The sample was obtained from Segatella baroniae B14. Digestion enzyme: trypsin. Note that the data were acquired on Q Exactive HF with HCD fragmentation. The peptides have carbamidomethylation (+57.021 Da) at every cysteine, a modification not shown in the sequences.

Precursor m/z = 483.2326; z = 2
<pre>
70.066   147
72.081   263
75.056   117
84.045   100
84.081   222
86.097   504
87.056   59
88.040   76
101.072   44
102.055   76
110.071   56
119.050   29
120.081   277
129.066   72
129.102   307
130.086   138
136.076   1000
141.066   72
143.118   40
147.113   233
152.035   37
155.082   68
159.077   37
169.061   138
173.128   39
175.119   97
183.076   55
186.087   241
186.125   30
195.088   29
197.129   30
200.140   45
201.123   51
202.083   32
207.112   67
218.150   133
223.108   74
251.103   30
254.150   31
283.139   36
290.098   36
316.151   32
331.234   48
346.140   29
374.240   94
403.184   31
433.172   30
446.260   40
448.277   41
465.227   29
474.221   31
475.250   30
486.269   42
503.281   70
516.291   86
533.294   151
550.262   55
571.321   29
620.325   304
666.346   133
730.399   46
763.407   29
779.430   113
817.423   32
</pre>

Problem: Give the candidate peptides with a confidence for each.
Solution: [Gln->pyro-Glu]-QAYSSDIAK
Confidence in the match: very strong

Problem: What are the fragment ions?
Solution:
- y1, 147.113
- y2, 218.150
- y3, 331.234
- y4, 446.260
- y5, 533.294
- y6, 620.325
- b2, 183.076
- b3, 346.140
- b4, 433.172
- y1-H2O, 129.102
- y1-NH3, 130.086
- y2-H2O, 200.140
- y2-NH3, 201.123
- a1, 84.045
- a2, 155.082
- internal-YS-CO, 223.108
- internal-YS, 251.103
- internal-SSD, 290.098
- internal-SDI, 316.151
- internal-SSDI, 403.184
- imm(K-NH3), 84.081
- imm(L/I), 86.097
- imm(D), 88.040
- imm(Q), 101.072
- imm(Y), 136.076
Likely co-fragmented peptide: GQLYEGGIK, 2+, precursor 482.76. Ions: b2 186.087, y4 374.240, y5 503.281, y6 666.346, y7 779.430